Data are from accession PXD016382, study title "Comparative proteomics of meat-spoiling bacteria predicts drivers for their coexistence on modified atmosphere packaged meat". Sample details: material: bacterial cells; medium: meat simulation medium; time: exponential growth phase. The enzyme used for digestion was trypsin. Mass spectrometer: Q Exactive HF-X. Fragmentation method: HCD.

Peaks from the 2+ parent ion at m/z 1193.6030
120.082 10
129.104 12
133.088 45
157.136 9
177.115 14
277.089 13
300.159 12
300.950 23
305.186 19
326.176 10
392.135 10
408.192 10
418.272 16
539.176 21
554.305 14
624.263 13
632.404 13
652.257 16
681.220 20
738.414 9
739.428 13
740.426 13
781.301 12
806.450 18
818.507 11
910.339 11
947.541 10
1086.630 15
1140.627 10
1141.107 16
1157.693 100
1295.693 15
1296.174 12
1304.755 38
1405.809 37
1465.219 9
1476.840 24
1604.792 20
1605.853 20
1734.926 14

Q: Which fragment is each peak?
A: {"120.082": "imm F", "129.104": "y1-H2O+", "277.089": "internal EM[+15.9949]", "305.186": "y3+", "392.135": "b3+", "418.272": "y4+", "539.176": "b4+", "624.263": "a5+", "632.404": "y6+", "652.257": "b5+", "781.301": "b6+", "818.507": "y8+", "910.339": "b7+", "947.541": "y9+", "1157.693": "y11+", "1304.755": "y12+", "1405.809": "y13+", "1476.840": "y14+", "1734.926": "y16+"}

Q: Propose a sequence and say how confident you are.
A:
- MMEM[+15.9949]LEEATFPIESVTLLASK (probable, 95%)

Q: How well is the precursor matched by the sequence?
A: Compared with the calculated m/z (1193.5832), the error amounts to +16.6 ppm.

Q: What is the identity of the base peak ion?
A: m/z 1157.693 = y11+; the last 11 residues (PIESVTLLASK), charge 1+.

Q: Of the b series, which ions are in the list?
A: b3, b4, b5, b6 and b7.

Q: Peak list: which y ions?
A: y3, y4, y6, y8, y9, y11, y12, y13, y14 and y16.